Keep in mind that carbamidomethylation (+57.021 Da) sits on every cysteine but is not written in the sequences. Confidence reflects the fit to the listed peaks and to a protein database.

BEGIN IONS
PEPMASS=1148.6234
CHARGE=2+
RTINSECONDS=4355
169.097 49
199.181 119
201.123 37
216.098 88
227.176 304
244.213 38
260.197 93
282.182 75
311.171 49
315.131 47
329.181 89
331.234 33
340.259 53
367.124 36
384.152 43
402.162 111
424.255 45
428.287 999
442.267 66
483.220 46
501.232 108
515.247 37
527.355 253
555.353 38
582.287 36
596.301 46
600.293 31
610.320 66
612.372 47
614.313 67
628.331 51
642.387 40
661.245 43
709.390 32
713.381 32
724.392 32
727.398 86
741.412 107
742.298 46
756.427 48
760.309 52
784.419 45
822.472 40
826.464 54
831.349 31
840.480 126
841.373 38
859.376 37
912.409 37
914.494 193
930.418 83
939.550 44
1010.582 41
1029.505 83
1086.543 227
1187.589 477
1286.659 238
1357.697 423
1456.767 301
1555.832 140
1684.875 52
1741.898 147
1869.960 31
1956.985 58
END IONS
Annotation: y2 +LK 260.197; y3 +A 331.234; y4 +P 428.287; y5 +V 527.355; y6 +D 642.387; y7 +N 756.427; y9 +GT 914.494; y11 +GD 1086.543; y12 +T 1187.589; y13 +V 1286.659; y14 +A 1357.697; y15 +V 1456.767; y16 +V 1555.832; y17 +E 1684.875; y18 +G 1741.898; y19 +Q 1869.960; y20 +S 1956.985; b2 +LL 227.176; b3 +I 340.259; b5 +SQ 555.353; b6 +G 612.372; b7 +E 741.412; b8 +V 840.480; b9 +V 939.550; b10 +A 1010.582; b7-NH3 724.392; b8-H2O 822.472; a2 199.181; internal PA 169.097; internal IS 201.123; internal SQ 216.098; internal PAL 282.182; internal ISQ-H2O 311.171; internal QGE 315.131; internal ISQ 329.181; internal SQGE 402.162; internal LISQ 442.267
Possible sequences:
1) LLISQGEVVAVTGDGTNDVPALK - confident, 99%
Modifications: none
Elemental formula: C100H170N26O35
Theoretical neutral mass: 2295.2322 Da
Intensity explained: 80%
Order not fixed by the main ion series: G13-D14, G15-T16, L22-K23

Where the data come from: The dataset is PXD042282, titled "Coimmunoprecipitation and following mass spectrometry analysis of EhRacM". Source species: Entamoeba histolytica HM-1:IMSS. Conditions of this sample: strain: HM-1:IMSS; material: trophozoites; genotype: HA-EhRacM overexpression; treatment: DSP crosslinking; medium: BIS medium; extract: anti-HA co-immunoprecipitation eluate. Digestion enzyme: trypsin. Run on Orbitrap Fusion Lumos.